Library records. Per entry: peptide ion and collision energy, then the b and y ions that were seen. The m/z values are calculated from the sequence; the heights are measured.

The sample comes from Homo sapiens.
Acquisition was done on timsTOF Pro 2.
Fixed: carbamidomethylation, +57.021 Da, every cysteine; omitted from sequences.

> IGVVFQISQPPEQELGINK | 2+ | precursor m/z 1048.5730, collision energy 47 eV
544.345 | 73 [y5] / 757.461 | 79 [b7] / 844.493 | 78 [b8] / 972.551 | 62 [b9] / 1027.542 | 58 [y9] / 1124.595 | 100 [y10] /
1252.653 | 26 [y11] / 1339.685 | 69 [y12]

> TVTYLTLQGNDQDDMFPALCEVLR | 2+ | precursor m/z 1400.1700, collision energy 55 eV
387.271 | 90 [y3] / 516.314 | 99 [y4] / 578.318 | 52 [b5] / 676.345 | 68 [y5] / 679.366 | 77 [b6] / 789.429 | 64 [y6] /
792.450 | 77 [b7] / 860.466 | 23 [y7] / 920.509 | 62 [b8] / 957.519 | 98 [y8] / 1104.587 | 100 [y9] / 1206.600 | 29 [b11] /
1449.686 | 11 [b13]

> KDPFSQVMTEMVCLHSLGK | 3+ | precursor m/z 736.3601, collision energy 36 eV
244.129 | 60 [b2] / 244.629 | 5 [b4²⁺] / 401.708 | 87 [b7²⁺] / 404.250 | 85 [y4] / 407.716 | 52 [y7²⁺] / 457.250 | 60 [y8²⁺] /
488.250 | 28 [b4] / 522.770 | 59 [y9²⁺] / 541.309 | 42 [y5] / 575.282 | 12 [b5] / 582.274 | 56 [b10²⁺] / 637.815 | 54 [y11²⁺] /
647.794 | 27 [b11²⁺] / 654.393 | 100 [y6] / 697.328 | 48 [b12²⁺] / 703.335 | 36 [y12²⁺] / 703.341 | 13 [b6] / 752.870 | 46 [y13²⁺] /
802.409 | 38 [b7] / 814.424 | 25 [y7] / 902.415 | 13 [b15²⁺] / 913.492 | 52 [y8] / 933.450 | 38 [b8] / 933.949 | 30 [y16²⁺] /
982.476 | 93 [y17²⁺] / 1030.984 | 47 [b18²⁺] / 1039.989 | 34 [y18²⁺] / 1044.533 | 43 [y9] / 1173.575 | 23 [y10] / 1274.623 | 39 [y11] /
1393.649 | 20 [b12] / 1553.680 | 21 [b13]

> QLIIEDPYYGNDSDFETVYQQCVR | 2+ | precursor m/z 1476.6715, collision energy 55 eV
434.218 | 79 [y3] / 562.277 | 81 [y4] / 597.361 | 42 [b5] / 690.335 | 74 [y5] / 712.388 | 100 [b6] / 853.398 | 61 [y6] /
952.467 | 43 [y7] / 972.504 | 40 [b8] / 1053.515 | 86 [y8] / 1135.567 | 65 [b9] / 1182.557 | 37 [y9] / 1623.717 | 44 [b14]

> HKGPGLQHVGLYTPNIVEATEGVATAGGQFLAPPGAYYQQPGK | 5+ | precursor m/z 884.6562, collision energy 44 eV
204.134 | 69 [y2] / 301.187 | 46 [y3] / 477.767 | 21 [b9²⁺] / 557.304 | 25 [y5] / 603.301 | 94 [y11²⁺] / 638.820 | 58 [y12²⁺] /
644.352 | 43 [b12²⁺] / 694.875 | 64 [b13²⁺] / 695.362 | 59 [y13²⁺] / 718.399 | 31 [b7] / 720.367 | 36 [y6] / 800.423 | 100 [b15²⁺] /
855.458 | 14 [b8] / 856.965 | 30 [b16²⁺] / 906.499 | 51 [b17²⁺] / 954.527 | 30 [b9] / 971.021 | 36 [b18²⁺] / 1011.508 | 35 [y20²⁺] /
1057.063 | 28 [b20²⁺] / 1061.042 | 40 [y21²⁺] / 1108.542 | 33 [y10] / 1121.584 | 50 [b21²⁺] / 1124.632 | 33 [b11] / 1150.095 | 10 [b22²⁺] /
1199.629 | 33 [b23²⁺] / 1205.595 | 84 [y11] / 1276.632 | 36 [y12] / 1378.212 | 27 [b28²⁺] / 1388.743 | 10 [b13] / 1389.716 | 30 [y13]

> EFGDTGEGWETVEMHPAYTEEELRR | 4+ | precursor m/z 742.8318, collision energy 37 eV
444.304 | 22 [y3] / 449.167 | 25 [b4] / 607.236 | 56 [b6] / 632.320 | 100 [y10²⁺] / 700.849 | 51 [y11²⁺] / 766.370 | 44 [y12²⁺] /
830.891 | 56 [y13²⁺] / 880.425 | 31 [y14²⁺] / 930.949 | 32 [y15²⁺] / 979.379 | 51 [b9] / 995.470 | 52 [y16²⁺] / 1088.510 | 49 [y17²⁺] /
1095.543 | 16 [y8] / 1117.021 | 50 [y18²⁺] / 1260.577 | 30 [y21²⁺] / 1263.633 | 26 [y10]

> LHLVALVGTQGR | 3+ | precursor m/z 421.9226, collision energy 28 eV
251.150 | 69 [b2] / 461.247 | 75 [y4] / 463.303 | 48 [b4] / 518.268 | 90 [y5] / 534.340 | 59 [b5] / 617.337 | 100 [y6] /
647.424 | 44 [b6]

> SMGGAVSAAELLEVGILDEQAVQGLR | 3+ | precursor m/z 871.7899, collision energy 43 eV
345.224 | 62 [y3] / 404.160 | 100 [b5] / 473.283 | 77 [y4] / 572.352 | 57 [y5] / 590.260 | 84 [b7] / 643.389 | 79 [y6] /
661.297 | 63 [b8] / 699.391 | 8 [y13²⁺] / 732.334 | 54 [b9] / 771.447 | 83 [y7] / 861.377 | 79 [b10] / 900.490 | 69 [y8] /
974.461 | 50 [b11] / 1012.555 | 8 [y19²⁺] / 1015.517 | 88 [y9] / 1087.545 | 68 [b12] / 1128.601 | 51 [y10] / 1198.145 | 8 [y24²⁺]

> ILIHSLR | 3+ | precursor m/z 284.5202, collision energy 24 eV
256.651 | 27 [y4²⁺] / 288.203 | 34 [y2] / 375.235 | 61 [y3] / 512.294 | 100 [y4] / 625.378 | 47 [y5]

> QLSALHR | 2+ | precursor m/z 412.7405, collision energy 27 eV
312.178 | 42 [y2] / 425.262 | 45 [y3] / 496.299 | 38 [y4] / 583.331 | 100 [y5] / 696.415 | 34 [y6]

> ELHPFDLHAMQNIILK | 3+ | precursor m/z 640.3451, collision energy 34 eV
260.197 | 63 [y2] / 364.737 | 69 [y6²⁺] / 373.281 | 71 [y3] / 380.193 | 63 [b3] / 486.365 | 26 [y4] / 495.246 | 54 [b8²⁺] /
530.764 | 54 [b9²⁺] / 534.305 | 29 [y9²⁺] / 590.847 | 60 [y10²⁺] / 596.284 | 89 [b10²⁺] / 600.408 | 35 [y5] / 624.314 | 22 [b5] /
648.361 | 49 [y11²⁺] / 660.314 | 59 [b11²⁺] / 717.335 | 92 [b12²⁺] / 721.895 | 51 [y12²⁺] / 728.466 | 42 [y6] / 739.341 | 93 [b6] /
770.421 | 95 [y13²⁺] / 773.877 | 12 [b13²⁺] / 830.419 | 42 [b14²⁺] / 838.951 | 44 [y14²⁺] / 852.425 | 47 [b7] / 859.507 | 100 [y7] /
930.544 | 87 [y8] / 989.484 | 13 [b8] / 1060.521 | 25 [b9] / 1067.603 | 12 [y9] / 1180.687 | 19 [y10] / 1191.562 | 18 [b10] /
1295.714 | 46 [y11]

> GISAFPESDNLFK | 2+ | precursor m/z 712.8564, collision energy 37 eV
258.145 | 13 [b3] / 329.182 | 32 [b4] / 407.265 | 13 [y3] / 476.250 | 13 [b5] / 521.308 | 28 [y4] / 636.335 | 9 [y5] /
723.367 | 16 [y6] / 852.410 | 29 [y7] / 949.463 | 100 [y8] / 1096.531 | 16 [y9] / 1167.568 | 7 [y10] / 1254.600 | 16 [y11] /
1278.600 | 4 [b12]

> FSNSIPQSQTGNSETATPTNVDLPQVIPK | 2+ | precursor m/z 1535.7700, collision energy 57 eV
244.166 | 100 [y2] / 549.267 | 25 [b5] / 681.429 | 42 [y6] / 794.513 | 31 [y7] / 909.540 | 6 [y8]